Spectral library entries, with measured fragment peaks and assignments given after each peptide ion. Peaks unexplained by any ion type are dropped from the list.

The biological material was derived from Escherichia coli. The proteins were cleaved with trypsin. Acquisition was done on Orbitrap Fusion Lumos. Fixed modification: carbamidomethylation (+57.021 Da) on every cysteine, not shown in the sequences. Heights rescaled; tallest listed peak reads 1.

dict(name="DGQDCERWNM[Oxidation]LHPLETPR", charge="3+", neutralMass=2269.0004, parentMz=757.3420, peak_mz=np.array([712.399,736.343,849.458,736.009,356.703,654.740,425.233,175.119,1357.562,751.666,502.261,1421.561,719.334,581.222,373.219,255.145,615.347,1393.566,751.337,718.999,780.814,272.172,1161.439,416.227,1244.479,780.312,694.391,183.149,962.541,301.114,861.323,211.144,159.092,1047.396,779.812,646.230,1308.474,283.103,645.734]), rel_int=np.array([1.000,0.246,0.120,0.118,0.108,0.082,0.082,0.081,0.078,0.077,0.074,0.072,0.067,0.066,0.064,0.060,0.058,0.052,0.044,0.043,0.042,0.041,0.041,0.039,0.036,0.035,0.033,0.032,0.032,0.031,0.031,0.027,0.027,0.025,0.024,0.024,0.024,0.023,0.021]), ann=["y6+","precursor-CH4SO+++ M+1","y7+","precursor-CH4SO+++","y6++","b10++","y7++","y1+","b11-CH4SO+","precursor-NH3+++","y4+","b11+","y17+++ M+1","b9++","y3+","y2-NH3+","y5+","a11+","precursor-H2O+++","y17+++","b12++ M+2","y2+","b9+","y7-H2O++","b10-CH4SO+","b12++ M+1","y6-H2O+","PL-CO internal","y8+","b3+","b7+","PL internal","Imm-W","b8+","b12++","b10-NH3++","b10+","b3-H2O+","b10-H2O++"])
Estimated confidence: 0.99

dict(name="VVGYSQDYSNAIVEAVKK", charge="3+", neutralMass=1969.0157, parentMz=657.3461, peak_mz=np.array([171.149,673.424,199.144,886.447,1058.620,786.509,136.076,776.403,857.546,275.207,1336.710,574.356,1221.683,331.124,193.097,971.590,129.102,445.312,216.098,256.165,877.937,221.092,724.378,374.276,732.888,877.437,147.113,308.124,749.348,723.885,767.896,300.155,858.440,494.189,257.197,1464.773,251.102,1551.806,668.861,935.985,857.939,413.240,556.347,767.403,1041.600,202.082,1319.692,228.171,655.414]), rel_int=np.array([1.000,0.438,0.378,0.378,0.355,0.274,0.274,0.243,0.224,0.223,0.217,0.214,0.211,0.175,0.162,0.160,0.152,0.141,0.132,0.126,0.123,0.114,0.104,0.097,0.077,0.073,0.069,0.068,0.066,0.065,0.063,0.059,0.058,0.055,0.052,0.050,0.050,0.049,0.046,0.044,0.044,0.043,0.039,0.039,0.036,0.034,0.033,0.032,0.032]), ann=["a2+","y6+","b2+","y16++","y10+","y7+","Imm-Y","y14++","y8+","y2+","y12+","y5+","y11+","SQD internal","GY-CO internal","y9+","y1-H2O+","y4+","SQ internal","b3+","y16-NH3++","GY internal","y13-NH3++","y3+","y13++","y16-H2O++","y1+","GYS internal","b7+","y13-H2O++","y14-NH3++","VEA internal","y15++ M+1","YSQD internal","y2-H2O+","y13+","YS internal","y14+","y12++","y17++","y15++","AIVE internal","y5-H2O+","y14-H2O++","y10-NH3+","SN internal","y12-NH3+","a3+","y6-H2O+"])
Estimated confidence: 0.99

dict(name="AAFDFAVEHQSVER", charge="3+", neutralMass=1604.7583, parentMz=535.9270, peak_mz=np.array([120.081,601.301,658.815,884.421,755.380,732.851,334.140,175.119,527.768,618.321,732.348,143.081,492.250,983.492,378.193,490.262,1054.528,410.171]), rel_int=np.array([1.000,0.796,0.702,0.695,0.611,0.589,0.512,0.506,0.485,0.439,0.378,0.340,0.326,0.316,0.291,0.234,0.224,0.197]), ann=["Imm-F","y10++","y11++","y7+","y6+","y12++ M+1","AFD internal","y1+","y9++","y5+","y12++","b2+","y8++","y8+","y6++","y4+","y9+","FDF internal"])
Estimated confidence: 0.99